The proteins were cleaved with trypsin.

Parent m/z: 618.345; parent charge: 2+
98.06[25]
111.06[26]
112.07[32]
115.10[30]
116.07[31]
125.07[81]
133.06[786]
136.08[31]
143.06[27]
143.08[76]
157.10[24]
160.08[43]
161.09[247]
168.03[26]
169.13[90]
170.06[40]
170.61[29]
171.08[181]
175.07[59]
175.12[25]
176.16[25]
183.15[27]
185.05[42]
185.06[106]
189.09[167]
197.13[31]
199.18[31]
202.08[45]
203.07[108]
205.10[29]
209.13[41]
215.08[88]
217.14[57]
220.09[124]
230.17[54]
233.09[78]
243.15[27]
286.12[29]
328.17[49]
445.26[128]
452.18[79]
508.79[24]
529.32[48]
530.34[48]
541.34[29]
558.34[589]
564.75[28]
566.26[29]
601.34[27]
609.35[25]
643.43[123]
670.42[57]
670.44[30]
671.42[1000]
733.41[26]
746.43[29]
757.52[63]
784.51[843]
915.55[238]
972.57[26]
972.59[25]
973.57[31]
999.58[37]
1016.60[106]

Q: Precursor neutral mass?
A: The calculation (m/z − 1.00728) × 2 returns 1234.675 Da.

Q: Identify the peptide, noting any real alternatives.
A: (+229.16)-NTLIIMTSN (confidence 99%)

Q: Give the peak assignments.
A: y1 133.06 | int. TS-CO 161.09 | int. TS-H2O 171.08 | int. TS 189.09 | y2-H2O 202.08 | y2-NH3 203.07 | int. MT-H2O 215.08 | y2 220.09 | intact tag 230.17 | int. MT 233.09 | b2 445.26 | y4 452.18 | a3 530.34 | b3 558.34 | a4 643.43 | b4 671.42 | b5 784.51 | b6 915.55 | b7 1016.60